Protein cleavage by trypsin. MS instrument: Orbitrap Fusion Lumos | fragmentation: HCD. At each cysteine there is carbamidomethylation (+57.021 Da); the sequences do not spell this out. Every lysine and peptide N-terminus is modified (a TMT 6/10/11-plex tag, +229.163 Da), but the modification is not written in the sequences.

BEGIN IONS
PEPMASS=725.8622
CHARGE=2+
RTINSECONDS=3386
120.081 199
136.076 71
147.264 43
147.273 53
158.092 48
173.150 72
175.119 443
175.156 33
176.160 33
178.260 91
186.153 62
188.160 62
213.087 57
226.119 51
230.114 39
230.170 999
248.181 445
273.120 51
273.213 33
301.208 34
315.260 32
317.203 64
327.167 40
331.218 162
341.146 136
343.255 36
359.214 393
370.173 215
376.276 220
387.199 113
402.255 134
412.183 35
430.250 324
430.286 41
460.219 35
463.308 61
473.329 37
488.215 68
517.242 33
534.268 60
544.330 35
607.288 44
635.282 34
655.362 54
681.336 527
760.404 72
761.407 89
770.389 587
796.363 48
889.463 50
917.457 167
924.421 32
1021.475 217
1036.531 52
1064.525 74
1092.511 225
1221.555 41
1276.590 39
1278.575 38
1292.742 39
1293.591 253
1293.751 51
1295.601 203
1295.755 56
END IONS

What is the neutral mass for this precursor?
With 1.00728 as the proton mass, (m/z − 1.00728) × 2 = 1449.710 Da.

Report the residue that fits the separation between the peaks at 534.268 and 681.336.
Measured gap 147.068 versus residue mass 147.068: a match to phenylalanine (F).

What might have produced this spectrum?
1. EAPQDFFPDR, very high, 99%

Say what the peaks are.
120.081 is immonium F, 158.092 is y(1)-NH3, 175.119 is y(1), 213.087 is internal PD, 226.119 is internal PQ, 230.170 is intact tag, 273.120 is y(2)-NH3, 331.218 is a(1), 341.146 is internal PQD, 359.214 is b(1), 370.173 is y(3)-NH3, 387.199 is y(3), 402.255 is a(2), 412.183 is internal APQD, 430.250 is b(2), 488.215 is internal PQDF, 517.242 is y(4)-NH3, 534.268 is y(4), 635.282 is internal PQDFF, 655.362 is b(4), 681.336 is y(5), 770.389 is b(5), 796.363 is y(6), 889.463 is a(6), 917.457 is b(6), 924.421 is y(7), 1021.475 is y(8), 1036.531 is a(7), 1064.525 is b(7), 1092.511 is y(9)